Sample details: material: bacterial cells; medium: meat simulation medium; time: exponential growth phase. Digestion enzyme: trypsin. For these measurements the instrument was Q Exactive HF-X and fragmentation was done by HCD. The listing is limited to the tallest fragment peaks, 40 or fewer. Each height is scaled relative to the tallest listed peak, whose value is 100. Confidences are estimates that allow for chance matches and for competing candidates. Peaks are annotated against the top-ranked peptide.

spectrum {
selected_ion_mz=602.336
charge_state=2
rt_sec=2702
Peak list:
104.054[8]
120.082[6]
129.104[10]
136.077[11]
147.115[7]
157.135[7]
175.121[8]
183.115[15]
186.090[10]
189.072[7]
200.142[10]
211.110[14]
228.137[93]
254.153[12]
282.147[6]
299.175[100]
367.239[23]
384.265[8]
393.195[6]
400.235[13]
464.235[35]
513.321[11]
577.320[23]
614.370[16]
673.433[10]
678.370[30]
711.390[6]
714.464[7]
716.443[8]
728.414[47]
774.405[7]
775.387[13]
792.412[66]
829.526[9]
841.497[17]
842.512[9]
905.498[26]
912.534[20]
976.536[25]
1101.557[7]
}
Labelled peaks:
Imm-M 104.054
y1 175.121
int(NA) 186.090
a2 200.142
b2-NH3 211.110
b2 228.137
b3-NH3 282.147
b3 299.175
y3 393.195
y4-CH4SO 400.235
y4 464.235
y5-CH4SO 513.321
y5 577.320
y6-CH4SO 614.370
y6 678.370
y7-CH4SO 728.414
y7-H2O 774.405
y7-NH3 775.387
y7 792.412
y8-CH4SO 841.497
y8 905.498
y9-CH4SO 912.534
y9 976.536
Peptide call: LNALNTIAM[Oxidation]AR
ID confidence: secure, 99%
Molecular formula: C50H90N16O16S
Matched intensity: 79%
Measured neutral mass: 1202.657 Da
Stretches of unproven order: L1-N2, M9-A10